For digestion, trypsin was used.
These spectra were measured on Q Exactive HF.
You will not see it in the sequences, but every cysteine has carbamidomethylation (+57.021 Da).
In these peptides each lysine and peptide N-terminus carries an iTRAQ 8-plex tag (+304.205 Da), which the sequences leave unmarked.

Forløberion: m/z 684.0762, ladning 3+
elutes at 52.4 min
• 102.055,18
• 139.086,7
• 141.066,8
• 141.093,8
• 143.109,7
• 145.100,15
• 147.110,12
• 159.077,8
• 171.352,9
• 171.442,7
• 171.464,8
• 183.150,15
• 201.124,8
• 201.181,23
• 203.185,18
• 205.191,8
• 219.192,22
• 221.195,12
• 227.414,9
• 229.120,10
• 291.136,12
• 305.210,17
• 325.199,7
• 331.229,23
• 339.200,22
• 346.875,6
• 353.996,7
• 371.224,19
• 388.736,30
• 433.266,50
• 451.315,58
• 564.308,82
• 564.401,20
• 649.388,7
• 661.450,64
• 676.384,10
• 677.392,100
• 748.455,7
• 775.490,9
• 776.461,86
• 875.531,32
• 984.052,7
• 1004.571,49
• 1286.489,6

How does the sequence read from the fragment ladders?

With a charge of 3+, the precursor at m/z 684.0762 amounts to 2049.207 Da as a neutral molecule.

Stepping through the y ions from the C-terminus, beginning from water plus a proton (19.018):
y1 451.315: +432.297 = K(+304.21)
y2 564.401: +113.086 = L/I
y3 661.450: +97.049 = P
y4 775.490: +114.040 = N
MH+ exceeds the last y ion by 1274.72, corresponding to an unread stretch

b-ion series, N-terminus onward, starting at 1.007 (a proton):
b1 433.266: +432.259 = Q with the terminal +304.21
b2 564.308: +131.042 = M
b3 677.392: +113.084 = L/I
b4 776.461: +99.069 = V
b5 875.531: +99.070 = V
b6 1004.571: +129.040 = E

Given the precursor mass, the b ion at 1004.571 and the y ion at 775.490 break bonds that are 271.16 apart: an unread stretch

From these steps alone: QMLVVE<271.16>NPLK. Mass does not tell L from I, so L stands for either.

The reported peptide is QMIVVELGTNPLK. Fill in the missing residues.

271.16 = LGT (calculated 271.153)
Calculated mass 2049.212 Da; observed 2049.207 Da.

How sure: secure, 99%
Marked peaks: 451.315 y1; 564.401 y2; 661.450 y3; 331.229 y3++; 775.490 y4; 433.266 b1; 564.308 b2; 677.392 b3; 776.461 b4; 875.531 b5; 1004.571 b6; 141.066 int(GT-H2O); 159.077 int(GT); 102.055 imm. E; 305.210 tag ion